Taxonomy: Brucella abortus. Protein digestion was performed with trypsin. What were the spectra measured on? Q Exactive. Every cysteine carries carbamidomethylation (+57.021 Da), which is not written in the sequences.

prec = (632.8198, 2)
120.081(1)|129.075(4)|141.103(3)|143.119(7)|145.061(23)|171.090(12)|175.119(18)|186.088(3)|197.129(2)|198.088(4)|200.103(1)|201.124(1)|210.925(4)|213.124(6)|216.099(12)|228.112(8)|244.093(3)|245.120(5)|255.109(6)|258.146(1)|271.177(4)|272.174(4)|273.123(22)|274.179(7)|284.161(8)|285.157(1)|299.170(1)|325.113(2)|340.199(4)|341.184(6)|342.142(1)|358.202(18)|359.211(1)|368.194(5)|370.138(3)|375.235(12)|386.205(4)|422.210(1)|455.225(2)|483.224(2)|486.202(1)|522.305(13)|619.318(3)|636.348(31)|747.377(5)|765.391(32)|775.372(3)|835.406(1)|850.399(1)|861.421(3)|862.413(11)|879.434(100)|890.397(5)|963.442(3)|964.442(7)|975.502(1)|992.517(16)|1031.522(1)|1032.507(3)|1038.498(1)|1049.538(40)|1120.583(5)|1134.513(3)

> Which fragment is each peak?
ion	m/z
immonium F	120.081
b2+	145.061
y1+	175.119
int. GAG	186.088
b3-H2O+	198.088
int. TV	201.124
b3+	216.099
int. NE	244.093
b4-H2O+	255.109
b4+	273.123
int. GLN	285.157
int. GAGL	299.170
b5-H2O+	368.194
y3+	375.235
b5+	386.205
b6-NH3+	483.224
y4+	522.305
y5-NH3+	619.318
y5+	636.348
y6-H2O+	747.377
y6+	765.391
y7-H2O+	861.421
y7-NH3+	862.413
y7+	879.434
b9+	890.397
y8+	992.517
y9-H2O+	1031.522
y9-NH3+	1032.507
y9+	1049.538
y10+	1120.583

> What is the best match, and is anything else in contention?
SGAGLNENFTVR 99%

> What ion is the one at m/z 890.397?
You are looking at b9+ at m/z 890.397, which corresponds to the first 9 residues (SGAGLNENF), charge 1+.

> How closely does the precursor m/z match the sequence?
We calculate m/z 632.8177, so the error is +3.4 ppm.

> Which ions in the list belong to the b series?
b2, b3, b4, b5 and b9.

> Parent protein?
Large ribosomal subunit protein bL19 (rplS, Q57AY9), residues 56 to 67.